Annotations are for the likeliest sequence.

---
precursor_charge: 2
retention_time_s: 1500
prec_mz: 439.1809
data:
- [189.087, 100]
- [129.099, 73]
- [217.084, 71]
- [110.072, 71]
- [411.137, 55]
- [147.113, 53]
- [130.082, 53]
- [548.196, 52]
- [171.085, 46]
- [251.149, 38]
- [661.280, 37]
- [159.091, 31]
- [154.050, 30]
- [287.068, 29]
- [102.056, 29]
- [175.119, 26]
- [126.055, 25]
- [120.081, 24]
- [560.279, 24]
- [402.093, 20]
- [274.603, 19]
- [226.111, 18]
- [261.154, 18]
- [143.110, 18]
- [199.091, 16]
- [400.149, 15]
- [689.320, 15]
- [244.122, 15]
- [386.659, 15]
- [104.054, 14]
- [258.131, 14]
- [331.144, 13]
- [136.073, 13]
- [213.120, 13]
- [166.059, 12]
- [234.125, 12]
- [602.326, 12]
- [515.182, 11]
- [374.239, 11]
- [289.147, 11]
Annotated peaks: a2 (189.087), b2 (217.084), imm(H) (110.072), y3 (411.137), y1 (147.113), y4 (548.196), int LH (251.149), y5 (661.280), imm(E) (102.056), int HC[Methylthio]D (402.093), y4++ (274.603), int LHC[Methylthio] (400.149), y6-H2O++ (386.659), y5++ (331.144)
Suggested sequence: SELHC[Methylthio]DK (strong, 90%)
Chemical formula: C34H56N10O13S2 | Calculated mass: 876.3470 Da | Matched intensity: 50% | Cleavages seen: 4 of 6 | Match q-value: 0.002 | Observed mass: 876.347 Da | Order not fixed by the main ion series: S1-E2, C5-D6

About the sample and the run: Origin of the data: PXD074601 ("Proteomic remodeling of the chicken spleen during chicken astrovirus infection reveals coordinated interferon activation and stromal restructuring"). Organism(s): Gallus gallus. Conditions of this sample: strain: specific-pathogen-free White Leghorn; material: spleen; time: 4 days post-infection. Peptides were produced with trypsin as the protease. The peptides were measured on Q Exactive.